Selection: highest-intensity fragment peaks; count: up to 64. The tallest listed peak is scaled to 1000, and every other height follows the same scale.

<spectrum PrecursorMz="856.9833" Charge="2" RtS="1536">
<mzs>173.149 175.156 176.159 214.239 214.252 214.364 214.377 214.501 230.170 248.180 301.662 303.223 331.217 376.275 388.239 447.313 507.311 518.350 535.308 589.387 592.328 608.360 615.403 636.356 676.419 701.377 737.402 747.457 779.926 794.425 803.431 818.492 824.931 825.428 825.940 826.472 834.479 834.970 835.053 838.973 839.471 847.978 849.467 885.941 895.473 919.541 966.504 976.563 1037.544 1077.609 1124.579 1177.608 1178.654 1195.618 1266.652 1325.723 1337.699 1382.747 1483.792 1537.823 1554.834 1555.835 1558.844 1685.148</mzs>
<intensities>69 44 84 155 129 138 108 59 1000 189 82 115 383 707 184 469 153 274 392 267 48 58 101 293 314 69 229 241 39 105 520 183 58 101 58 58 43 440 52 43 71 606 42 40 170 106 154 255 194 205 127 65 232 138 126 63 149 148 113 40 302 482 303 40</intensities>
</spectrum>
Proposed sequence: (tmt)-TGFTTGTAASAAAK(tmt)
Chance of being right: 99%
Also possible: none
Formula: C69[13C]8H127N17[15N]2O24 | Theoretical neutral mass: 1711.9510 Da | Mass error: +0.6 ppm | Cleavages seen: 13 of 13 | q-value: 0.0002 | Protein match: Cobalt-precorrin-5B C(1)-methyltransferase (cbiD, A0A6P1ZG41) | Species: Oceanidesulfovibrio marinus | Neutral mass: 1711.952 Da | Residues whose order the peaks leave open: none
Peaks accounted for:
* 376.28 = y1 +K(tmt)
* 447.31 = y2 +A
* 518.35 = y3 +A
* 589.39 = y4 +A
* 676.42 = y5 +S
* 747.46 = y6 +A
* 818.49 = y7 +A
* 919.54 = y8 +T
* 976.56 = y9 +G
* 1077.61 = y10 +T
* 1178.65 = y11 +T
* 1325.72 = y12 +F
* 1382.75 = y13 +G
* 331.22 = b1 +(tmt)-T
* 388.24 = b2 +G
* 535.31 = b3 +F
* 636.36 = b4 +T
* 737.40 = b5 +T
* 794.43 = b6 +G
* 895.47 = b7 +T
* 966.50 = b8 +A
* 1037.54 = b9 +A
* 1124.58 = b10 +S
* 1195.62 = b11 +A
* 1266.65 = b12 +A
* 1337.70 = b13 +A
* 1177.61 = b11-18
* 303.22 = a1
* 507.31 = a3
* 608.36 = a4
* 847.98 = precursor-18(2+)
* 230.17 = whole tag

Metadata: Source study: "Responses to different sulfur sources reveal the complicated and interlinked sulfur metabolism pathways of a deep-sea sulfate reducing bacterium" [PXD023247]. organism=Oceanidesulfovibrio marinus. Proteins were digested with trypsin. Acquisition: HCD on Q Exactive Plus.